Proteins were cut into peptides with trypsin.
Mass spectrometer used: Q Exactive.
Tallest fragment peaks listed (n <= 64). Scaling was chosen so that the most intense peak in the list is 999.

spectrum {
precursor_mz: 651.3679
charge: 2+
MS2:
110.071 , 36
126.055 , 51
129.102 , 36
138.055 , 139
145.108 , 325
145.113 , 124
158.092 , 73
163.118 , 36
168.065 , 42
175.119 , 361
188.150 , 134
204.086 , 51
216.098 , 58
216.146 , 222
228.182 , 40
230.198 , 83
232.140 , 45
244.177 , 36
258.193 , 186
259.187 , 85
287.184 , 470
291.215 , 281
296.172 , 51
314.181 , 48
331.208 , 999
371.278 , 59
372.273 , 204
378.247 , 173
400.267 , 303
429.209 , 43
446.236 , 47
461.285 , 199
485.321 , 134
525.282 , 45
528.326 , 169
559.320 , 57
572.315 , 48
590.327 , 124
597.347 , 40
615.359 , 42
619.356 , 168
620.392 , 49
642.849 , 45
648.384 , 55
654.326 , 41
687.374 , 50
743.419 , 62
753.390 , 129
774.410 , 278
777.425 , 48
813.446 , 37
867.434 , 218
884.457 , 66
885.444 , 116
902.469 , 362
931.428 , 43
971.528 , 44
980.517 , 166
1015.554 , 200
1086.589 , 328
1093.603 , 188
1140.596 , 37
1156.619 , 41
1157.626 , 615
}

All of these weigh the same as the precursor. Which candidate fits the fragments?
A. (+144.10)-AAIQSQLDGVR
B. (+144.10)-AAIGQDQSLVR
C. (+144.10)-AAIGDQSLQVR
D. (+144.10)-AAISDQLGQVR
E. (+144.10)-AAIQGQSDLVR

Select A ((+144.10)-AAIQSQLDGVR). Per candidate, the matched b and y ions number 16 for A, 7 for B, 8 for C, 7 for D and 9 for E.

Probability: 0.99
Matched peaks: cleaved tag 145.108; y1-NH3 158.092; y1 175.119; a1 188.150; QS internal 216.098; b1 216.146; a2 259.187; b2 287.184; y3-NH3 314.181; y3 331.208; a3 372.273; b3 400.267; y4-NH3 429.209; y4 446.236; b4 528.326; y5 559.320; b5-H2O 597.347; b5 615.359; prec-NH3++ 642.849; y6 687.374; b6 743.419; y7 774.410; y8-H2O 884.457; y8-NH3 885.444; y8 902.469; b8 971.528; y9 1015.554; y10 1086.589